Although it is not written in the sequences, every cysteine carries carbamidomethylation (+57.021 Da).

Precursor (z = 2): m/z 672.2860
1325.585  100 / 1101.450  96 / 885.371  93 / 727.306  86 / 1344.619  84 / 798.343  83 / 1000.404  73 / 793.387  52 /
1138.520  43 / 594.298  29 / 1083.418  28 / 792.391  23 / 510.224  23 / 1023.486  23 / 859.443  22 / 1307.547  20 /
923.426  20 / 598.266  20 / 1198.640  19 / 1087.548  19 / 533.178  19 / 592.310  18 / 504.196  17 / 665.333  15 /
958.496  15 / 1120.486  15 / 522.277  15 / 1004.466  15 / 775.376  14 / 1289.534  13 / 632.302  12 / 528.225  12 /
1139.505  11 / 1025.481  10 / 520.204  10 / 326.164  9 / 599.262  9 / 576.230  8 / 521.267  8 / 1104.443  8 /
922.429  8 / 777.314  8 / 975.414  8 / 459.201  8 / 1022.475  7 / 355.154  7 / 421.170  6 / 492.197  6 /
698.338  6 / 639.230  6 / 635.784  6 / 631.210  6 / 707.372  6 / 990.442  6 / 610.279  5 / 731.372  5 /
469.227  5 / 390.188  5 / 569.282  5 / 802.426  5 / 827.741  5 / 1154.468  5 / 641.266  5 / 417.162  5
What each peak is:
y9 1101.450
y7 885.371
y5 727.306
y6 798.343
y8 1000.404
y4 598.266
b5-H2O 528.225
b6-H2O 599.262
b4 459.201
y5-H2O++ 355.154
y8-NH3++ 492.197
y3 469.227
internal SAEE 417.162
Shortlist:
#1 ELTDSAEEMYR	very strong
Modified residues: none
Precursor mass error: -10.2 ppm
Intensity explained: 37%
Backbone bonds with an ion: 7 of 10
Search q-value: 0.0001
Precursor neutral mass: 1342.557 Da
Residues whose order the peaks leave open: E1-L2, M9-R11
Looks chimeric with: GFDTEEAATLCK/2 at m/z 671.30, with b4 421.170, y5 592.310, y7 792.391, y9 1022.475

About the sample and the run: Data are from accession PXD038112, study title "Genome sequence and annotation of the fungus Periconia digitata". The biological material was derived from Periconia digitata. Recorded for this sample: strain: Y3 (CNCM I-4278); material: mycelium. Protein digestion was performed with trypsin. Acquisition was done on timsTOF Pro.